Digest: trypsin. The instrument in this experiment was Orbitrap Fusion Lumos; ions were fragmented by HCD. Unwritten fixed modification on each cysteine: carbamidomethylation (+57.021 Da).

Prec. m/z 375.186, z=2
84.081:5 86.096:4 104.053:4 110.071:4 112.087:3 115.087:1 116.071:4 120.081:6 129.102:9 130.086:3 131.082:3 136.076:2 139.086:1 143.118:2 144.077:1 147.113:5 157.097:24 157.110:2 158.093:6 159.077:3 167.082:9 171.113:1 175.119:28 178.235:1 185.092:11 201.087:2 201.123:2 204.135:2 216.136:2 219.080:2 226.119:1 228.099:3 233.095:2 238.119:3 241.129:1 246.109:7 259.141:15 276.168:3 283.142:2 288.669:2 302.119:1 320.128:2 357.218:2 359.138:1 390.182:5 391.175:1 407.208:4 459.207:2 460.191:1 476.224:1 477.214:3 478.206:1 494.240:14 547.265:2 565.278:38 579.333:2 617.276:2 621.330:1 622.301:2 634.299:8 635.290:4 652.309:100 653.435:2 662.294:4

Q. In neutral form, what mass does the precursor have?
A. Result 748.357 Da; calc: (m/z − 1.00728) × 2.

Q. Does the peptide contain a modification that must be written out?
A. Nope.

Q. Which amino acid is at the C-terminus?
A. Arginine, written R.

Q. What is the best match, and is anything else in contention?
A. PSASMTR (prob. 0.99)

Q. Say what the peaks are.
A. 652.309 -> y6, 565.278 -> y5, 175.119 -> y1, 157.097 -> a2, 259.141 -> y2-NH3, 494.240 -> y4, 185.092 -> b2, 167.082 -> b2-H2O, 634.299 -> y6-H2O, 246.109 -> int. SAS, 158.093 -> y1-NH3, 390.182 -> y3-NH3, 407.208 -> y3, 104.053 -> immonium M, 131.082 -> int. SA-CO, 276.168 -> y2, 477.214 -> y4-NH3, 159.077 -> int. SA, 238.119 -> b3-H2O, 228.099 -> int. SAS-H2O, 112.087 -> immonium R-NH3, 233.095 -> int. MT, 547.265 -> y5-H2O, 320.128 -> int. SMT, 157.110 -> y1-H2O, 283.142 -> y5^2+, 219.080 -> int. SM, 476.224 -> y4-H2O, 302.119 -> int. SMT-H2O

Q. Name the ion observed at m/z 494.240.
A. m/z 494.240 is y4: the last 4 residues (SMTR), charge 1+.